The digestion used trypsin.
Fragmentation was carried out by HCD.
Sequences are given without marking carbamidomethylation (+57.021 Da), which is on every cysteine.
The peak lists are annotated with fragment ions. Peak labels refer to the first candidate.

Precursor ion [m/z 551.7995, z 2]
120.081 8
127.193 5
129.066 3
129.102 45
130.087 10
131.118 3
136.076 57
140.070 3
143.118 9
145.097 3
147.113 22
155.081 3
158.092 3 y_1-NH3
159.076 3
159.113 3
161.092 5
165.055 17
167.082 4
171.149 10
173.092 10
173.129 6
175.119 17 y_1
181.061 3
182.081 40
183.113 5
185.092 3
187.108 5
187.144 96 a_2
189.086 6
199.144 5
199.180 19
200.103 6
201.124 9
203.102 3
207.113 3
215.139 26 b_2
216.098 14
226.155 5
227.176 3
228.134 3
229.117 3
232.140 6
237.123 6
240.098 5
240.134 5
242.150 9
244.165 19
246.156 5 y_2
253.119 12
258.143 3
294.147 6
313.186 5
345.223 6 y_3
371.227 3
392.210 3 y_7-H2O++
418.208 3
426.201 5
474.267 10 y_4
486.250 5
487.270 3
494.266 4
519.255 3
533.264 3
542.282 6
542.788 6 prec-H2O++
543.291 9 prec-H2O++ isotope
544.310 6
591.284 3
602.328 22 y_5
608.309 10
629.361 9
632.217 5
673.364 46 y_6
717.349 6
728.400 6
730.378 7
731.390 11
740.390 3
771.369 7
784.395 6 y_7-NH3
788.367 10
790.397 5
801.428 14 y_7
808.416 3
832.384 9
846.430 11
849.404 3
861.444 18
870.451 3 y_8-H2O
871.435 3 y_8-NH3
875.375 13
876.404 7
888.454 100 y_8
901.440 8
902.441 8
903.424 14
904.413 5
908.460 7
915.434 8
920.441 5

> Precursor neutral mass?
1101.584 Da, obtained as 2 × (m/z − 1.00728).

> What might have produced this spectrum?
TLSQAQEVAR (prob. 99%)

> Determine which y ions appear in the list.
y1, y2, y3, y4, y5, y6, y7 and y8.

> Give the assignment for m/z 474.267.
That's y_4 at m/z 474.267, in other words the last 4 residues (EVAR), charge 1+.

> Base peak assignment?
The peak at m/z 888.454 is y_8: the last 8 residues (SQAQEVAR), charge 1+.

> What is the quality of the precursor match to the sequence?
The theoretical m/z is 551.7962, which gives an error of +6.0 ppm.